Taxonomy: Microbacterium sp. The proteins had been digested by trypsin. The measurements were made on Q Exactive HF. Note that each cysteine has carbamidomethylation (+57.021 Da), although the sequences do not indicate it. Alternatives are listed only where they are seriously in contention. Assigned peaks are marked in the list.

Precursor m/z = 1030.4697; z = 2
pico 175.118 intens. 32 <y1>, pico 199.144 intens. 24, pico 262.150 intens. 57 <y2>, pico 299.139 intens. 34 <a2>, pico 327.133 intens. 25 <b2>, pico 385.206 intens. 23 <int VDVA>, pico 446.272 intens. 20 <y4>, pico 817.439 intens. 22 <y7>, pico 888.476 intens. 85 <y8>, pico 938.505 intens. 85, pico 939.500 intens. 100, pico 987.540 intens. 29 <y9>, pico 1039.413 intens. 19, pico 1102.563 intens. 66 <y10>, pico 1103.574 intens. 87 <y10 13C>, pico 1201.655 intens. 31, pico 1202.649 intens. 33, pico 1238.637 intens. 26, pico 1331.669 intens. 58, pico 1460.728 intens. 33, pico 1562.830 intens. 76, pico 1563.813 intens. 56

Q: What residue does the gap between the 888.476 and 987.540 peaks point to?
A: The spacing comes out at 99.064. That corresponds to valine (V), residue mass 99.068.

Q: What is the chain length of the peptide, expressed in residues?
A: It has 18 residues.

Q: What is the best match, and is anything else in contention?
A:
1) YYGGCEEVDVAEELAISR (very high)

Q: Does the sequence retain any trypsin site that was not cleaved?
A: No.

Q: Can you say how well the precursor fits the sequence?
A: The deviation from the calculated m/z of 1030.4675 is +2.1 ppm.

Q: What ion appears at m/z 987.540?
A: That's y9 at m/z 987.540, in other words the last 9 residues (VAEELAISR), charge 1+.